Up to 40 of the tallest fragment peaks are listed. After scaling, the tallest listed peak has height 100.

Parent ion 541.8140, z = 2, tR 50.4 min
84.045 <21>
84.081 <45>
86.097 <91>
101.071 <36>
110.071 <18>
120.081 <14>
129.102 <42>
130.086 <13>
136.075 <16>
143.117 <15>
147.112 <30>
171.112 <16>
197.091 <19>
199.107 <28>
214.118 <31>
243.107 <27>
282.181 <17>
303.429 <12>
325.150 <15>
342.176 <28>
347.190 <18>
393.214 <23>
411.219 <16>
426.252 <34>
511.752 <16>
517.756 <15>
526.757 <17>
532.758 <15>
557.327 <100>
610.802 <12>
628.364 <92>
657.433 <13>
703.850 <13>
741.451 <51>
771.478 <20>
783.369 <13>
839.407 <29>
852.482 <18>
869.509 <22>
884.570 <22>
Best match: VNQLAPIAEK (0.99)
Molecular formula: C48H83N13O15
Calculated monoisotopic mass: 1081.6132 Da
Error: +0.3 ppm
Explained intensity: 70%
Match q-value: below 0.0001
Protein match: IolS (BATR1942_17900, A0ABM5M2W5)
Taxon: Bacillus atrophaeus
Observed mass: 1081.613 Da
Fragment ions: 147.112 -> y1, 347.190 -> y3, 557.327 -> y5, 628.364 -> y6, 741.451 -> y7, 869.509 -> y8, 214.118 -> b2, 342.176 -> b3, 129.102 -> y1-H2O, 130.086 -> y1-NH3, 852.482 -> y8-NH3, 426.252 -> y8-H2O²⁺, 197.091 -> b2-NH3, 325.150 -> b3-NH3, 243.107 -> internal NQ, 282.181 -> internal LAP, 411.219 -> internal PIAE, 84.045 -> imm E-H2O, 84.081 -> imm K-NH3, 86.097 -> imm L/I, 101.071 -> imm Q

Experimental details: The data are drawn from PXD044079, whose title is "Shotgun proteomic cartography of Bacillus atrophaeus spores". Sampled organism(s): Bacillus atrophaeus ATCC 9372. Sample details: strain: ATCC 9372; material: spores; extract: SDS-PAGE single band, trypsin digest. Peptides were generated by digestion with trypsin. Spectra from Q Exactive HF.